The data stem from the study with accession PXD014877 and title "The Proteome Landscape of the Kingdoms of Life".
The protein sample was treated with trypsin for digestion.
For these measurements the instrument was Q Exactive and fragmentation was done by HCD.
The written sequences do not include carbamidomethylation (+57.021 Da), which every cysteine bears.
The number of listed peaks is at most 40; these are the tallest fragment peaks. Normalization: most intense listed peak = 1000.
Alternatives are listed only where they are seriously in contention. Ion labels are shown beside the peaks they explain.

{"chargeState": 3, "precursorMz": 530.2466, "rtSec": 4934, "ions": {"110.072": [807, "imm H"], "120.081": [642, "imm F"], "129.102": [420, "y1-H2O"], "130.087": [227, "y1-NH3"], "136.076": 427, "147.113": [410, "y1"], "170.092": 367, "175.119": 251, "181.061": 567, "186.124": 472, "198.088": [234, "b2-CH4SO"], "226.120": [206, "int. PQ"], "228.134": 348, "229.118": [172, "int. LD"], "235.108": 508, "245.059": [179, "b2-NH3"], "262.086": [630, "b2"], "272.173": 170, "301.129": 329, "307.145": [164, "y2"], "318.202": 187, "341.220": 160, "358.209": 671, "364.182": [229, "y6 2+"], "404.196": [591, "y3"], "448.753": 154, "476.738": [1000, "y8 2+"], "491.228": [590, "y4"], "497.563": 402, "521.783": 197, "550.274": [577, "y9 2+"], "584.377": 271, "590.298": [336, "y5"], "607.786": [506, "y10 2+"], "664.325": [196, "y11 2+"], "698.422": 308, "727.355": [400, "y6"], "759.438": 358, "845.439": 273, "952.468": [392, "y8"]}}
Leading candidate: NM(ox)LDFPQHVSPCK
How sure: confident
Formula: C68H105N19O21S2
Precursor error: +0.4 ppm
Intensity explained: 58%
Bonds covered: 10 of 12
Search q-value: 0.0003
Species: Gallus gallus
Observed mass: 1587.718 Da
Residues whose order the peaks leave open: N1-M2, P6-Q7